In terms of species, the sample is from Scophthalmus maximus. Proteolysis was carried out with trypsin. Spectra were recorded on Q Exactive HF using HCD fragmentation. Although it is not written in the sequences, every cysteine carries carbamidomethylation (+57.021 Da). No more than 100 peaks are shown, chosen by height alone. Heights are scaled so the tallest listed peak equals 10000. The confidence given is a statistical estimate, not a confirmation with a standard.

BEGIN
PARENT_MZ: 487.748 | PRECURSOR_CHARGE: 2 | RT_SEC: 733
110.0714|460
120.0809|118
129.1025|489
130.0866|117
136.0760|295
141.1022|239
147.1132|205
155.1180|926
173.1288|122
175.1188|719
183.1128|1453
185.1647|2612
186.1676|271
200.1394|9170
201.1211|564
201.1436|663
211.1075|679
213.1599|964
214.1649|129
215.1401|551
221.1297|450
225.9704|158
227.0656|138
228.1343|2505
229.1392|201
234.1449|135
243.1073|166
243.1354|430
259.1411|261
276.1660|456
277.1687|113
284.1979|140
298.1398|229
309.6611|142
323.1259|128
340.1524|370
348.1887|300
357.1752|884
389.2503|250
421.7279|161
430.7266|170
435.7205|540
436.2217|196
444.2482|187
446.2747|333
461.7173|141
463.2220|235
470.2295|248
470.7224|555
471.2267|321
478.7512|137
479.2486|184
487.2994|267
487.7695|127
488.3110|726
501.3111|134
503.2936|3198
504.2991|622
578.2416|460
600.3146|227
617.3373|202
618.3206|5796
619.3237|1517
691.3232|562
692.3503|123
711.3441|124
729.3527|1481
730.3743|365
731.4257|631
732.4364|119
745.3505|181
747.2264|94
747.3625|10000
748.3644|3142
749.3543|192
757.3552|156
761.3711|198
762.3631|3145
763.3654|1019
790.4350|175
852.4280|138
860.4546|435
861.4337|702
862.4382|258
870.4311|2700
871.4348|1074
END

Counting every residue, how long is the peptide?
Peptide length = 9 residues.

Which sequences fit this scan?
1) NLEDGGLTR - high

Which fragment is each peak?
175.1188 y1 +R, 276.1660 y2 +T, 389.2503 y3 +L, 446.2747 y4 +G, 503.2936 y5 +G, 618.3206 y6 +D, 309.6611 y6^2, 747.3625 y7 +E, 860.4546 y8 +L, 430.7266 y8^2, 228.1343 b2 +NL, 357.1752 b3 +E, 259.1411 y2-NH3, 600.3146 y6-H2O, 729.3527 y7-H2O, 211.1075 b2-NH3, 340.1524 b3-NH3, 200.1394 a2, 215.1401 internal LT, 243.1354 internal LE, 201.1436 a2+i, 229.1392 b2+i, 277.1687 y2+i, 504.2991 y5+i, 619.3237 y6+i, 748.3644 y7+i

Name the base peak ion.
m/z 747.3625 represents y7, namely the last 7 residues (EDGGLTR), charge 1+.

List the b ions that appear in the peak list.
b2 and b3.

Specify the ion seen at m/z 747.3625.
m/z 747.3625 is labelled y7, which refers to the last 7 residues (EDGGLTR), charge 1+.

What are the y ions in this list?
y1, y2, y3, y4, y5, y6, y7 and y8.